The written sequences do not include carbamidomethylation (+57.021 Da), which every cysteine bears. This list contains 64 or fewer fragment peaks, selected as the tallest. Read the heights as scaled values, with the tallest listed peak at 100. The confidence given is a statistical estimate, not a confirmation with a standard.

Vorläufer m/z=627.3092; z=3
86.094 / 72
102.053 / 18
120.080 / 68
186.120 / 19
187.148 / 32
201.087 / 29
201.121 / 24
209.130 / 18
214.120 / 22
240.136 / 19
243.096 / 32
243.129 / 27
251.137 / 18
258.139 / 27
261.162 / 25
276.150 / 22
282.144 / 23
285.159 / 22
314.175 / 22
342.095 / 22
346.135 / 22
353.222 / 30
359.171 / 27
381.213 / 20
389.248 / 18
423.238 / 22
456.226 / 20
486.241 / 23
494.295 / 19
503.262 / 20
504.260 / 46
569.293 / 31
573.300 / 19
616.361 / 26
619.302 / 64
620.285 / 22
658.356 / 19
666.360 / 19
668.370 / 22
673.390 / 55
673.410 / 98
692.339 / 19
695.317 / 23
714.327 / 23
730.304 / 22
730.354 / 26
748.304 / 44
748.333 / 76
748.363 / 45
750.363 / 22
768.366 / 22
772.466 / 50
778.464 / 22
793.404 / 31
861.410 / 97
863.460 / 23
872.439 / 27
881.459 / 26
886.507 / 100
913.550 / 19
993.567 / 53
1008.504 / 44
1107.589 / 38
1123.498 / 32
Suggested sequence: EAVVLGSTDFLEDDIEK
Estimated confidence: good
Modified residues: none; Mass error: -2.2 ppm; Explained intensity: 30%; Taxon: Homo sapiens; Measured neutral mass: 1878.906 Da
Fragment matches: {"504.260": "y4", "619.302": "y5", "748.333": "y6", "861.410": "y7", "1008.504": "y8", "1123.498": "y9", "201.087": "b2", "872.439": "b9", "186.120": "y3-H2O++", "282.144": "b3-H2O", "381.213": "b4-H2O", "494.295": "b5-H2O", "86.094": "imm. L/I", "120.080": "imm. F"}

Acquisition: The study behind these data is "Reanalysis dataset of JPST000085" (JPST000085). In terms of species, the sample is from Homo sapiens. Conditions of this sample: strain: 585A1 induced pluripotent stem cell line; material: cells. Enzymatic digestion was performed using trypsin. Spectra were acquired on TripleTOF 5600.